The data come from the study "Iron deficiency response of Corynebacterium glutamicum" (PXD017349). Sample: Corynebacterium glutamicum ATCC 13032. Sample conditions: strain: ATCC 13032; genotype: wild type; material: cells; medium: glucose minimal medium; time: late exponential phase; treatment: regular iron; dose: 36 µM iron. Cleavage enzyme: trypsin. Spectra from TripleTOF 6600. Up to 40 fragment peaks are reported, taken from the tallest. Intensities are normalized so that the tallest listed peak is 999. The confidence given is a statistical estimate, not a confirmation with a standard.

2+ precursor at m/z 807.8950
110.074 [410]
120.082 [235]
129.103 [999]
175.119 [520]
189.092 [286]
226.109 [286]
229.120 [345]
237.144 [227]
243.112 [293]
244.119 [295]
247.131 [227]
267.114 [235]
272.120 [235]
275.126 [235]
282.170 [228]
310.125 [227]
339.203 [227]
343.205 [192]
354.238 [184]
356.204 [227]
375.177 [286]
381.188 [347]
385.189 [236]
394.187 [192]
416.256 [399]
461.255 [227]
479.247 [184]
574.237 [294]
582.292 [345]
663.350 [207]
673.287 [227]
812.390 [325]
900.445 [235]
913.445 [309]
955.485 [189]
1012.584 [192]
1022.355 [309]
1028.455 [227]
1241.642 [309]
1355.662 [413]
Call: MKDLVDTTEMYLR (90%)
Precursor error: -2.4 ppm | Intensity explained: 18% | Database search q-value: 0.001 | Source protein: Diphtheria toxin repressor (dtxR, Q8NP95) | Taxon: Corynebacterium glutamicum | Neutral mass: 1613.775 Da | Order taken from the database: M1-K2, D3-V5, T8-L12
Interpreted peaks: 175.119 -> y(1) | 243.112 -> b(2)-NH3 | 812.390 -> y(6) | 913.445 -> y(7) | 1028.455 -> y(8) | 1355.662 -> y(11)